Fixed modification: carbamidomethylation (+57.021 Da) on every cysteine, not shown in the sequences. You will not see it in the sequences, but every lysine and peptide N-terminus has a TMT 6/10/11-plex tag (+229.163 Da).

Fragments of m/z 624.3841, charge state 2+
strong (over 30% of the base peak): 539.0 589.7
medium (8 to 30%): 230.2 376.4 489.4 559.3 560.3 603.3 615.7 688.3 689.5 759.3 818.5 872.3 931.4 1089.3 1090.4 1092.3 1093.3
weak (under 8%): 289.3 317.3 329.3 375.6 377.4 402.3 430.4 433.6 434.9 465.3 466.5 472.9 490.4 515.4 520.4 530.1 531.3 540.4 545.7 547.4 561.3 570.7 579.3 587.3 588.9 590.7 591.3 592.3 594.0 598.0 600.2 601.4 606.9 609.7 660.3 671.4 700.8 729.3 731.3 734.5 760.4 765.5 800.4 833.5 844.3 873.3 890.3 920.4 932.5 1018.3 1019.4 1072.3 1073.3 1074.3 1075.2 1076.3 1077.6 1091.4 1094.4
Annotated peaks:
y1 376.4
y2 489.4
y3 560.3
y4 689.5
y5 818.5
y6 931.4
b1 317.3
b2 430.4
b3 559.3
b4 688.3
b5 759.3
b6 872.3
a1 289.3
a2 402.3
precursor-18^2 615.7
y1 iso1 377.4
y2 iso1 490.4
y3 iso1 561.3
b5 iso1 760.4
b6 iso1 873.3
y6 iso1 932.5
First choice: SLEEALK - confident
Molecular formula: C50[13C]8H100N10[15N]2O17; Monoisotopic mass: 1246.7538 Da; Error: -0.2 ppm; Matched intensity: 30%; Bonds covered: 6 of 6; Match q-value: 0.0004; Protein match: Transmembrane protein 214 (TMEM214, Q6NUQ4); Location: 110-116; Organism: Homo sapiens; Measured neutral mass: 1246.754 Da; Order taken from the database: none

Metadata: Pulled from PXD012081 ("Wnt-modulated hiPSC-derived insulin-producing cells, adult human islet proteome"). Derived from Homo sapiens. Proteolysis was carried out with trypsin. Fragment spectra were generated by CID and measured on Orbitrap Fusion. Fragment m/z values are accurate only to about 0.5.